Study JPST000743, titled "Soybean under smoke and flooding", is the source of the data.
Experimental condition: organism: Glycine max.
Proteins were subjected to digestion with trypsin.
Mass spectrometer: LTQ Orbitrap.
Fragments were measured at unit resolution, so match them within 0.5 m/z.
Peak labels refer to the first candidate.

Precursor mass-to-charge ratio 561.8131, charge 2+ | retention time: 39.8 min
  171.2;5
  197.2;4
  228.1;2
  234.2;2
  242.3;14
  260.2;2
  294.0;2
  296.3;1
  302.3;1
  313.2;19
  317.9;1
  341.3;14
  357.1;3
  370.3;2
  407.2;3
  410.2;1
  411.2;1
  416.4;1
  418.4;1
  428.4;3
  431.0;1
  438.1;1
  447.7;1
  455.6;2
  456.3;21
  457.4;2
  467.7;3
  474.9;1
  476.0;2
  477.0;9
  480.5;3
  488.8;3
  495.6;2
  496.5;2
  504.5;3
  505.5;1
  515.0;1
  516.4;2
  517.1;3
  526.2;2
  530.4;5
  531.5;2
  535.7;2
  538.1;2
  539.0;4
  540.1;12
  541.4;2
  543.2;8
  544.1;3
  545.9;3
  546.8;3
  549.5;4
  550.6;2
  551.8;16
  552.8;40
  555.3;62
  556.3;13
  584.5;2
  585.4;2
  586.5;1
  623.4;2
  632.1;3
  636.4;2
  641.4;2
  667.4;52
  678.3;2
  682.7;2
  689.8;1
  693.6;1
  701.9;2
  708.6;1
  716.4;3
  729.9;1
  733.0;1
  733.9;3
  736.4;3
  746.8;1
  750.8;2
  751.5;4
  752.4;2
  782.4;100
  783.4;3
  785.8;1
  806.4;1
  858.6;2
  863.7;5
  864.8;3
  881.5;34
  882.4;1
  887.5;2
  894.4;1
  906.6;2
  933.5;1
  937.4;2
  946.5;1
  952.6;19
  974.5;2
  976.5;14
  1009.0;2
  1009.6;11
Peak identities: 260.2: y2, 407.2: y3, 667.4: y5, 782.4: y6, 881.5: y7, 952.6: y8, 477.0: y8^2+, 1009.6: y9, 171.2: b2, 341.3: b4, 456.3: b5, 716.4: b7, 976.5: b9, 313.2: a4, 428.4: a5, 242.3: b3 or y2-H2O, 552.8: p-H2O^2+, 457.4: b5 isotope, 783.4: y6 isotope, 882.4: y7 isotope
Leading candidate: LGAVDPYFIK - very high
Modifications: none | Formula: C55H83N11O14 | Bonds covered: 8 of 9 | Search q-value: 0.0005 | Measured neutral mass: 1121.612 Da | Order not shown by the fragments: P6-Y7